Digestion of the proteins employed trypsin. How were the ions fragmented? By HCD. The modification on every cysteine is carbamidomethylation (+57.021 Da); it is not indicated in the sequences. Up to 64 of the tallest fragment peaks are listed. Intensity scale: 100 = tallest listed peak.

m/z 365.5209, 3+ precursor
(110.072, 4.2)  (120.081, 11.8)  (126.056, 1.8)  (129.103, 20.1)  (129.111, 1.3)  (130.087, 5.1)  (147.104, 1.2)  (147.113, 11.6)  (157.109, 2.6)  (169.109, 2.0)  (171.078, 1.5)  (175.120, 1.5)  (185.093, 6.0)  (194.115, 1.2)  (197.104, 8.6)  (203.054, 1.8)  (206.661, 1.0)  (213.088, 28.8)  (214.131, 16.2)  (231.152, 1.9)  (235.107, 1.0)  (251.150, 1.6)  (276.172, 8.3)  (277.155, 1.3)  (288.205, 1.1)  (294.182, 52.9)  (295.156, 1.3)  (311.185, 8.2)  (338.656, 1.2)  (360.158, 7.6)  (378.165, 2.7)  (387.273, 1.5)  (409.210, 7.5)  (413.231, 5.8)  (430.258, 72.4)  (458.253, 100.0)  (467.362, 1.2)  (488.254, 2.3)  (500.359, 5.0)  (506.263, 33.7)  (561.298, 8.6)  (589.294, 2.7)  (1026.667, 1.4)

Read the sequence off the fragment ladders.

The precursor ion at m/z 365.5209 carries charge 3+, so its neutral mass is 1093.541 Da.

Starting from water plus a proton (19.018), the y series reads from the C-terminus:
y1 147.113: +128.095 = K
y2 294.182: +147.069 = F
y3 409.210: +115.028 = D
y4 506.263: +97.053 = P
Step from the last y ion to MH+: 588.29 = a gap of unknown composition

Reading the b ions from the N-terminus, with a proton (1.007) as the start:
b2 214.131: +213.124 = possibly G + R, or N + V
b3 311.185: +97.054 = P
b4 458.253: +147.068 = F
b5 589.294: +131.041 = M

So far the sequence reads <213.124>PFMPDFK, with masses in place of the unread parts.

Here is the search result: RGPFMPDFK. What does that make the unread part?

Gap 213.124 -> RG (213.123)
Peptide mass: 1093.538 Da (calculated).

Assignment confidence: 0.99
Matched peaks: 147.113 y1+; 294.182 y2+; 409.210 y3+; 506.263 y4+; 214.131 b2+; 311.185 b3+; 458.253 b4+; 589.294 b5+; 129.103 y1-H2O+; 130.087 y1-NH3+; 276.172 y2-H2O+; 277.155 y2-NH3+; 488.254 y4-H2O+; 197.104 b2-NH3+; 430.258 a4+; 561.298 a5+; 185.093 PD-CO internal; 213.088 PD internal; 360.158 PDF internal; 120.081 F immonium